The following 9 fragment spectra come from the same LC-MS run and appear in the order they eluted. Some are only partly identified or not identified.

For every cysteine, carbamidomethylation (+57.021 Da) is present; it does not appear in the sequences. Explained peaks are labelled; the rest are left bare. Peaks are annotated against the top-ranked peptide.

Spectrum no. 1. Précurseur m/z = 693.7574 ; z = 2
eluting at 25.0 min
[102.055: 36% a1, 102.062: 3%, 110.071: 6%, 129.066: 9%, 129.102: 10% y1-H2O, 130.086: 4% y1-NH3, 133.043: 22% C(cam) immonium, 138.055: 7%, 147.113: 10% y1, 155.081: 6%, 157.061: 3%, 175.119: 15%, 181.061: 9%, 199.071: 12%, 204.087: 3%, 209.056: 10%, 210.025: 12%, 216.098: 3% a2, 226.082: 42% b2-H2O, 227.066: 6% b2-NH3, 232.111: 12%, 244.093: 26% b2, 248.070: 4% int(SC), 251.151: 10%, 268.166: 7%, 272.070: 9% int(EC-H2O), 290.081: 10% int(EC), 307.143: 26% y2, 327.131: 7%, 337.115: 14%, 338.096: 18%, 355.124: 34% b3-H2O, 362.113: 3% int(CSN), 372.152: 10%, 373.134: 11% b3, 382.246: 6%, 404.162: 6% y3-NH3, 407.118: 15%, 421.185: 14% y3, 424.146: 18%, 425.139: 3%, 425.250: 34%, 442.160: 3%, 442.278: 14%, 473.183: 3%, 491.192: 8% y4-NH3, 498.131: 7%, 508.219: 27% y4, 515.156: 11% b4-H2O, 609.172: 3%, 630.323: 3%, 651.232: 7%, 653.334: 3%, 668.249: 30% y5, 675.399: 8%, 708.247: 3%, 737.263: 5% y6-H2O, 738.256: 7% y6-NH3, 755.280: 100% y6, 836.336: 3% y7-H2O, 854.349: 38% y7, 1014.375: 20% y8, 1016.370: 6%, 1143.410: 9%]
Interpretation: ENECVSCSNCK - 0.99
Chemical formula: C50H83N17O23S3; Bonds covered: 9 of 10; Protein: Tumor necrosis factor receptor superfamily member 1A (TNFRSF1A, P19438); Position in protein: 176-186; Measured neutral mass: 1385.500 Da

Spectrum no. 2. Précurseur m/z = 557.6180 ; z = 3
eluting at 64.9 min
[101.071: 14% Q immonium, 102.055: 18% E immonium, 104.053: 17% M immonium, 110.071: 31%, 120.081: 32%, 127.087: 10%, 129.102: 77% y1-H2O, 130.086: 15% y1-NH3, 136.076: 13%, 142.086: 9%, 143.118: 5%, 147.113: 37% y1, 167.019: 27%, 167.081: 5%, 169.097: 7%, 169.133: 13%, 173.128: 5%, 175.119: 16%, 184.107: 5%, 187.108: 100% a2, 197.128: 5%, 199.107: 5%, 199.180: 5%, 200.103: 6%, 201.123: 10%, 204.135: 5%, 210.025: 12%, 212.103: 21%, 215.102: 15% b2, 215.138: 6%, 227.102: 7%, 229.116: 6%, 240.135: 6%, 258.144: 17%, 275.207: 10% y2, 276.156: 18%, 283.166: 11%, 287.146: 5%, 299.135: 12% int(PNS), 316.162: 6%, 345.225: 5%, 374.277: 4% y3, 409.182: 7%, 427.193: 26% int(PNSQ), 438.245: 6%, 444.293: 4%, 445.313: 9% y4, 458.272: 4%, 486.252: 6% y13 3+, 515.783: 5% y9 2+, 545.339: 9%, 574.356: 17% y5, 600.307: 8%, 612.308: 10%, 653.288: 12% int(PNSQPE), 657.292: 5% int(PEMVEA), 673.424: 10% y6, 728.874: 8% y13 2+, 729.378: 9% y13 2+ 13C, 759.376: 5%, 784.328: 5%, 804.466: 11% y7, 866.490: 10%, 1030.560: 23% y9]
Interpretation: DVPNSQPEMVEAVKK - 0.99
Chemical formula: C71H119N19O25S; Bonds covered: 9 of 14; Protein: Inhibin beta A chain (INHBA, P08476); Position in protein: 46-60; Measured neutral mass: 1669.832 Da

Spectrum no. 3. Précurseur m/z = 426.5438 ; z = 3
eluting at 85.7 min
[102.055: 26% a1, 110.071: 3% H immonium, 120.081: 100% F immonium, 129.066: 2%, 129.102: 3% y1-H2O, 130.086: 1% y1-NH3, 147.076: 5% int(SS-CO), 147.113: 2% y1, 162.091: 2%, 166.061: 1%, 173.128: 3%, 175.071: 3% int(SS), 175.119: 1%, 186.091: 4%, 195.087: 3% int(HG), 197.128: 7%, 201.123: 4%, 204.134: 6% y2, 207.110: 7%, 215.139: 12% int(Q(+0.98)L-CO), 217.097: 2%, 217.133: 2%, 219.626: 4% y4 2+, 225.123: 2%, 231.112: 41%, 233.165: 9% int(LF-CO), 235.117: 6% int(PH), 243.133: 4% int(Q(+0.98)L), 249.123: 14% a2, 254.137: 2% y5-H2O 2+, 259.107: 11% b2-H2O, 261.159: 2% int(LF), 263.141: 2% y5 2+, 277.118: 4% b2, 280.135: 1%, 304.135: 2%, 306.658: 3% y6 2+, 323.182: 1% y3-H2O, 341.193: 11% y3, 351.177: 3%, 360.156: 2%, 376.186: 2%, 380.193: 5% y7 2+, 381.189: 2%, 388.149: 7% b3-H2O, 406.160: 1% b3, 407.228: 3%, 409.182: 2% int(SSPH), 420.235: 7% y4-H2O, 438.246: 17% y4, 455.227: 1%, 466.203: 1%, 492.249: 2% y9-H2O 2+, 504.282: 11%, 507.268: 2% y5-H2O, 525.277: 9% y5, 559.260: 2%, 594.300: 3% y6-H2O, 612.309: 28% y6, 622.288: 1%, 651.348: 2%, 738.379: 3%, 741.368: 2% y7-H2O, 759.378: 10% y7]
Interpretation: EFQ(+0.98)LFSSPHGK - 0.99
Chemical formula: C59H84N14O18; Bonds covered: 9 of 10; Protein: Serotransferrin (TF, P02787); Position in protein: 300-310; Measured neutral mass: 1276.610 Da

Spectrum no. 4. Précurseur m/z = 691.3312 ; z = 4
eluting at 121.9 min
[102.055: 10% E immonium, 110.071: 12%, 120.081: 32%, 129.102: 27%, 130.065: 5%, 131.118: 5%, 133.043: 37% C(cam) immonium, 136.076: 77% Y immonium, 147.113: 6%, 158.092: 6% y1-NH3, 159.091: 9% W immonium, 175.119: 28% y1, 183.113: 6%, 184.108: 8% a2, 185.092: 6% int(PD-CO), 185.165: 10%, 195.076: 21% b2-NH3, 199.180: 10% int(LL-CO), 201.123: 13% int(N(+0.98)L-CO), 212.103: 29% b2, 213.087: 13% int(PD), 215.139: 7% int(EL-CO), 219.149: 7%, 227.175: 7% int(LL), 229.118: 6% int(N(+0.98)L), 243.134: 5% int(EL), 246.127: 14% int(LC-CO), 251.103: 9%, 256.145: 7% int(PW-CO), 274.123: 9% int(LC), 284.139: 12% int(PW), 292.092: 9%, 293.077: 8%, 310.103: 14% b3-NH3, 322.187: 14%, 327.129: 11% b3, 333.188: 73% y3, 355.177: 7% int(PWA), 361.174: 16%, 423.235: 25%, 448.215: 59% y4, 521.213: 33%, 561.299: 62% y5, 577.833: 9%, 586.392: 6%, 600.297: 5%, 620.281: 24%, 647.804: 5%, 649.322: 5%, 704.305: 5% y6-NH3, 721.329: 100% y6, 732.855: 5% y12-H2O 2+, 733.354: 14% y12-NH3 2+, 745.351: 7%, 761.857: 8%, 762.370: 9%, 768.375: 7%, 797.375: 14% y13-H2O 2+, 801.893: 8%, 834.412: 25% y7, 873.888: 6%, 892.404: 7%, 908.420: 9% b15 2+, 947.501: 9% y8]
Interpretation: NPDPWAKN(+0.98)LNEKDYELLCLDGTR - 0.40; or NPDPWAKNLN(+0.98)EKDYELLCLDGTR - 0.40; or N(+0.98)PDPWAKNLNEKDYELLCLDGTR - 0.05
Same sequence; the site is what is uncertain.
Protein: Serotransferrin (TF, P02787); Position in protein: 565-587; Measured neutral mass: 2761.296 Da

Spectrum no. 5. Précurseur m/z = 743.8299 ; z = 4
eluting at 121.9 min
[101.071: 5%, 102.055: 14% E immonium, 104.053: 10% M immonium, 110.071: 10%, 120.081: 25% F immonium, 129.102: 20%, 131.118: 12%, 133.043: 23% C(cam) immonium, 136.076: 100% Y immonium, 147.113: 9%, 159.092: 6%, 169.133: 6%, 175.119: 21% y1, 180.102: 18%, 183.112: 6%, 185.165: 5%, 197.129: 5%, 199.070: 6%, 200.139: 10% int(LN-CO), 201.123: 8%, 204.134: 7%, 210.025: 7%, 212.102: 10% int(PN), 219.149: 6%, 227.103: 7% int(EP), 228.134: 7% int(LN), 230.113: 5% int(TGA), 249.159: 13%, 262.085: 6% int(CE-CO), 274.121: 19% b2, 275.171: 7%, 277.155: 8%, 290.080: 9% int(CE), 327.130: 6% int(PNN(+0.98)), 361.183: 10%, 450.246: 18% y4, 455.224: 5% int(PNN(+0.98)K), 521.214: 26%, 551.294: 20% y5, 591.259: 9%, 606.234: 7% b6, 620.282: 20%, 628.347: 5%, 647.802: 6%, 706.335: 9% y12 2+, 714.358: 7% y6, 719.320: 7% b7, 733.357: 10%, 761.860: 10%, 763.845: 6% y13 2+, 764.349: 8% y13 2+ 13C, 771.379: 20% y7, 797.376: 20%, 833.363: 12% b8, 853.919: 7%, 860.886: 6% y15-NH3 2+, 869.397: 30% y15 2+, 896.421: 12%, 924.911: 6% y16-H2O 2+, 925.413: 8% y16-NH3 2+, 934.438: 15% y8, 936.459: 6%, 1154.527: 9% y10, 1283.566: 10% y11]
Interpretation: LCMGSGLNLCEPNN(+0.98)KEGYYGYTGAFR - 0.85; or LCMGSGLNLCEPN(+0.98)NKEGYYGYTGAFR - 0.10
Same sequence; the site is what is uncertain.
Chemical formula: C128H190N34O42S3; Bonds covered: 15 of 25; Protein: Serotransferrin (TF, P02787); Position in protein: 516-541; Measured neutral mass: 2971.290 Da

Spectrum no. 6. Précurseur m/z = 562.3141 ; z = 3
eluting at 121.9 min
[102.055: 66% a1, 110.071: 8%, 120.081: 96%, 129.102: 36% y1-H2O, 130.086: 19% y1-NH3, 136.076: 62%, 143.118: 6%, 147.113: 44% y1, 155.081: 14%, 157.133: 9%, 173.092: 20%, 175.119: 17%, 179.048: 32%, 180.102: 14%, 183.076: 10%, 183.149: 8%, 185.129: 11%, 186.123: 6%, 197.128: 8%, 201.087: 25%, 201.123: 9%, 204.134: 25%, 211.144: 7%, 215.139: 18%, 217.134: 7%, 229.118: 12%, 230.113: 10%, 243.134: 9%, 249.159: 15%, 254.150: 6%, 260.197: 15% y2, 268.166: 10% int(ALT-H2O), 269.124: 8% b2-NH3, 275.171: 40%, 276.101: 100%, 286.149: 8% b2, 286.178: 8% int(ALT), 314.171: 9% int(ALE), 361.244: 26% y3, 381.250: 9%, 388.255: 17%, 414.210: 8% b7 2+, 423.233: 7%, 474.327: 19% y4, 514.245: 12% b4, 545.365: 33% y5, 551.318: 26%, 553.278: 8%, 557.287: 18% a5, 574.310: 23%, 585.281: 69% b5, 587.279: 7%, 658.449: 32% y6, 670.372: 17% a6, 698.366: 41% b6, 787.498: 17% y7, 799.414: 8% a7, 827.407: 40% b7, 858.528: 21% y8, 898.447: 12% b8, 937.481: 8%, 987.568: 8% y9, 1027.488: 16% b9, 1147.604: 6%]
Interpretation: ERPMALEAELALTLK - 0.99
Chemical formula: C74H129N19O23S; Bonds covered: 12 of 14; Protein: Interferon lambda-2 (IFNL2, Q8IZJ0); Position in protein: 93-107; Measured neutral mass: 1683.920 Da

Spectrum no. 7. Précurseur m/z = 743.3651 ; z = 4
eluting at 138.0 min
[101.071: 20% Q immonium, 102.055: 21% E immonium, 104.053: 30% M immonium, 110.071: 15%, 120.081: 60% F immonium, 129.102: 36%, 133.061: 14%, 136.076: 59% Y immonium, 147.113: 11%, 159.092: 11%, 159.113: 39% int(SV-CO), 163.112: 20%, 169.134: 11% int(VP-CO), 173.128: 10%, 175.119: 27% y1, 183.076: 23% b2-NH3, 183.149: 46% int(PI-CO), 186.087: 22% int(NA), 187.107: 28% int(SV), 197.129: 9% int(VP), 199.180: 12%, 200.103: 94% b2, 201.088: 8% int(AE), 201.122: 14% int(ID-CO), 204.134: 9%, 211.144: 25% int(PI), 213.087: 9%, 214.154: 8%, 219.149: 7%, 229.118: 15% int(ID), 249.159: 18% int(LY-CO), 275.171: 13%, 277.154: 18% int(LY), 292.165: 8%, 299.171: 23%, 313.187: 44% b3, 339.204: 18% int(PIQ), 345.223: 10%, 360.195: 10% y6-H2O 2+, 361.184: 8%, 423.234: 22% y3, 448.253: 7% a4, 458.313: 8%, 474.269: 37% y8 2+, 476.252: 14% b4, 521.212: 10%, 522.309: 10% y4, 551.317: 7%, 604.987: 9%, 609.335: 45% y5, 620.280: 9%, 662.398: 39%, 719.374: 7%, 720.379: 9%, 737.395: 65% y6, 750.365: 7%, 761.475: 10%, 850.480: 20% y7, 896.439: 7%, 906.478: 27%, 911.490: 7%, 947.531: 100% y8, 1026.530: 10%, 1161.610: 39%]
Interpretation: AQLYIDCEKMENAELDVPIQSVFTR with an M+1 precursor - 0.90
Chemical formula: C129H205N33O43S2; Bonds covered: 10 of 24; Protein: Thrombospondin-1 (THBS1, P07996); Position in protein: 165-189; Measured neutral mass: 2969.431 Da (M+1 peak)

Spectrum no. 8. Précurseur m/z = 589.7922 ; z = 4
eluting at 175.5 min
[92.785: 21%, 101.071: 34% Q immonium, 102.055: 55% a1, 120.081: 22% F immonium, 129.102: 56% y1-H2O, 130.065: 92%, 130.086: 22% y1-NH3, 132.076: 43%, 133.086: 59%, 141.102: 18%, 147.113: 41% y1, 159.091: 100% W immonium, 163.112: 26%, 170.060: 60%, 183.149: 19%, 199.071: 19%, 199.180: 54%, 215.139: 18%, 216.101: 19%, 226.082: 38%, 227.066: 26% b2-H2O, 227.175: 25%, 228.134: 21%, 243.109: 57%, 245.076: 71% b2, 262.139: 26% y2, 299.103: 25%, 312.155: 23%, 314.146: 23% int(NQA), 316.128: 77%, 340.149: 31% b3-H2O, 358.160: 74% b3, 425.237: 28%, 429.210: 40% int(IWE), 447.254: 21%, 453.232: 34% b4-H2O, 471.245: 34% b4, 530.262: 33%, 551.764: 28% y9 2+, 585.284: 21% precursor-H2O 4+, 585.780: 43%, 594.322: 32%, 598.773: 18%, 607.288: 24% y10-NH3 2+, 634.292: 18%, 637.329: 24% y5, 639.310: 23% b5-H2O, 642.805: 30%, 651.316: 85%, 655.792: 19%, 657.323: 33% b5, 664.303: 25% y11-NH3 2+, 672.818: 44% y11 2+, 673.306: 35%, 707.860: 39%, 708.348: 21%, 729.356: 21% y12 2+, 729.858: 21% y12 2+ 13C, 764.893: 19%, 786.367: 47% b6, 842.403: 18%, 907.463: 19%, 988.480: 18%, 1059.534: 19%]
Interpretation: EDLIWELLNQAQEHFGK(+43.01)DK - 0.99
Chemical formula: C105H158N28O34; Bonds covered: 11 of 18; Protein: Serotransferrin (TF, P02787); Position in protein: 279-297; Measured neutral mass: 2355.140 Da

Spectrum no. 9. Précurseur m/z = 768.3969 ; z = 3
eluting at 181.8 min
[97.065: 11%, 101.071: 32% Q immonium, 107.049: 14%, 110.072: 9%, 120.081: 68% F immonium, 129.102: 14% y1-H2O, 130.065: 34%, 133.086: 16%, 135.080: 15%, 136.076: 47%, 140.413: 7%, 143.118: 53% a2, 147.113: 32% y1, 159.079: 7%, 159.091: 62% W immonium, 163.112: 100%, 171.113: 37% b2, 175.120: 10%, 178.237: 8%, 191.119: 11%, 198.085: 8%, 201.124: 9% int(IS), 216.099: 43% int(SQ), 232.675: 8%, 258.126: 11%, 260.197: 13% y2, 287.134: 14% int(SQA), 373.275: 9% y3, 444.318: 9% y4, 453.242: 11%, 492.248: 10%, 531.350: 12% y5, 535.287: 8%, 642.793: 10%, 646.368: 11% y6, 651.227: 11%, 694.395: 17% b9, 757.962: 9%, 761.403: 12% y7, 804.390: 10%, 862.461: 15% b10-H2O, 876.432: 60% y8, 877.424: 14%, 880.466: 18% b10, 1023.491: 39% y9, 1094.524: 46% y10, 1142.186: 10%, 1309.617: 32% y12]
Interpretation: GLGGPGAIAWISQAFDDDSALLK with an M+1 precursor - 0.90
Chemical formula: C104H160N26O33; Bonds covered: 14 of 22; Protein: Deoxyhypusine hydroxylase (DOHH, Q9BU89); Position in protein: 33-55; Measured neutral mass: 2302.169 Da (M+1 peak)

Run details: Sampled organism(s): Homo sapiens. The proteins had been digested by trypsin. Acquired with HCD fragmentation.